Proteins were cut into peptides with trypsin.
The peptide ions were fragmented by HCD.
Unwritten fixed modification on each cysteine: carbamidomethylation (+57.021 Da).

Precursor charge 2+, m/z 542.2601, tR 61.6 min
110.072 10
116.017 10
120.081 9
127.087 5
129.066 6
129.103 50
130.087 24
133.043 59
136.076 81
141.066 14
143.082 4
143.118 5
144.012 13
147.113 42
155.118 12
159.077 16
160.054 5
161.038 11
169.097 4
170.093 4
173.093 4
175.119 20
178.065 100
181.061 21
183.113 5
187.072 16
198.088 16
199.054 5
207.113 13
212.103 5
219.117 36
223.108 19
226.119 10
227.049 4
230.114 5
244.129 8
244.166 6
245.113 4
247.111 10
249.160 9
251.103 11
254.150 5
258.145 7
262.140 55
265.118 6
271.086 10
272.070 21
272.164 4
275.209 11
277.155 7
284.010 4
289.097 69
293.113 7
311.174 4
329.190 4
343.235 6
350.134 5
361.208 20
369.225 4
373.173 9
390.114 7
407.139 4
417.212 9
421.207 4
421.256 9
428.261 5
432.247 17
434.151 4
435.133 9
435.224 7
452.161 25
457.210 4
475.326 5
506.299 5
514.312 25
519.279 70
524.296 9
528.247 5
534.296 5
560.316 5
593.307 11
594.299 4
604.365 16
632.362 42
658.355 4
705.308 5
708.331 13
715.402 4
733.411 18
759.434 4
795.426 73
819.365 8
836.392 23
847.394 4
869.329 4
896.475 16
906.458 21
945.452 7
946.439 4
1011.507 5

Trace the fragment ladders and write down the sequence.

Converting the precursor at m/z 542.2601 (2+) to neutral mass gives 1082.506 Da.

y ladder as read from the C-terminus, with water plus a proton (19.018) as the base:
y1 147.113: +128.095 = K
y2 262.140: +115.027 = D
y3 361.208: +99.068 = V
y4 432.247: +71.039 = A
y5 519.279: +87.032 = S
y6 632.362: +113.083 = L/I
y7 795.426: +163.064 = Y
Whole peptide (MH+) minus the last y ion: 288.09 = a gap, perhaps C(+57.02) + Q

For the b series, read from the N-terminus and start from a proton (1.007):
b2 289.097: +288.090 = a gap, perhaps C(+57.02) + Q
b3 452.161: +163.064 = Y

Result: {288.090}YLSAVDK, incomplete where a mass is shown. Read L as L or I.

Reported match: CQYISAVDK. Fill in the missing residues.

288.090: C(+57.02)Q, 288.089 by calculation
Its calculated mass is 1082.507 Da, and the precursor gives 1082.506.

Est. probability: 99%
Assignments: 129.10: y_1-18, 130.09: y_1-17, 133.04: a_1, 136.08: imm. Y, 141.07: internal SA-18, 147.11: y_1, 159.08: internal SA, 244.13: y_2-18, 245.11: y_2-17, 249.16: internal YI-28, 258.15: internal SAV, 262.14: y_2, 271.09: b_2-18, 272.07: b_2-17, 277.16: internal YI, 289.10: b_2, 361.21: y_3, 373.17: internal SAVD, 432.25: y_4, 434.15: b_3-18, 435.13: b_3-17, 435.22: internal YISA, 452.16: b_3, 519.28: y_5, 632.36: y_6, 705.31: b_6-18, 795.43: y_7, 906.46: y_8-17